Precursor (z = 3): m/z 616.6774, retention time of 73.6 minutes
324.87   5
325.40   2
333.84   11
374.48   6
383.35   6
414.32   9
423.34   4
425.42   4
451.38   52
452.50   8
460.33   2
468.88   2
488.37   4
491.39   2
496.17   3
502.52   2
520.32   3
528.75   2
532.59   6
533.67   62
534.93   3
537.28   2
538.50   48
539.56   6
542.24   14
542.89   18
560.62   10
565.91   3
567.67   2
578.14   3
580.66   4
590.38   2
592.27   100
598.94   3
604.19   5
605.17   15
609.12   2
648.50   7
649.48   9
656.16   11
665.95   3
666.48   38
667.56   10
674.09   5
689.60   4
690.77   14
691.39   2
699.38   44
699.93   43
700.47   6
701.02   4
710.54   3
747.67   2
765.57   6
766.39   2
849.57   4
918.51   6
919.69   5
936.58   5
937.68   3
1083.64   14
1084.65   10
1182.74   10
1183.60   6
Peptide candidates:
#1 [TMTpro]-GVVEC[Carbamidomethyl]SFVQSK[TMTpro] (0.99)
Modified residues: a TMTpro tag on the N-terminus, carbamidomethylation on C5 and a TMTpro tag on K11 | Calculated monoisotopic mass: 1847.0108 Da | Intensity explained: 72% | Protein: Malate dehydrogenase, mitochondrial (Mdh2, P08249) | Position in protein: 271-281 | Termini: one end was not made by the enzyme | Residues the ladder does not order: G1-V3
Peak labels:
324.87   5 unassigned
325.40   2 unassigned
333.84   11 y3++
374.48   6 unassigned
383.35   6 y4++
414.32   9 unassigned
423.34   4 unassigned
425.42   4 b5++
451.38   52 y1+
452.50   8 y1+ iso1
460.33   2 unassigned
468.88   2 b6++
488.37   4 unassigned
491.39   2 unassigned
496.17   3 unassigned
502.52   2 unassigned
520.32   3 unassigned
528.75   2 unassigned
532.59   6 unassigned
533.67   62 b7-H2O++
534.93   3 unassigned
537.28   2 unassigned
538.50   48 y2+
539.56   6 y2+ iso1
542.24   14 b7++
542.89   18 unassigned
560.62   10 b3+
565.91   3 unassigned
567.67   2 unassigned
578.14   3 unassigned
580.66   4 unassigned
590.38   2 unassigned
592.27   100 b8++
598.94   3 unassigned
604.19   5 unassigned
605.17   15 unassigned
609.12   2 unassigned
648.50   7 y3-H2O+
649.48   9 y3-NH3+
656.16   11 b9++
665.95   3 unassigned
666.48   38 y3+
667.56   10 y3+ iso1
674.09   5 unassigned
689.60   4 b4+
690.77   14 unassigned
691.39   2 unassigned
699.38   44 b10++
699.93   43 unassigned
700.47   6 unassigned
701.02   4 unassigned
710.54   3 unassigned
747.67   2 unassigned
765.57   6 y4+
766.39   2 y4+ iso1
849.57   4 b5+
918.51   6 b6-H2O+
919.69   5 unassigned
936.58   5 b6+
937.68   3 b6+ iso1
1083.64   14 b7+
1084.65   10 b7+ iso1
1182.74   10 b8+
1183.60   6 b8+ iso1

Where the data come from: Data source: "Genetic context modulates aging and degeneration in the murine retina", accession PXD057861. Taxon: Mus musculus. Protease for the digest: trypsin. Acquired on Orbitrap Eclipse with CID. MS2 resolution: low (0.5 m/z tolerance).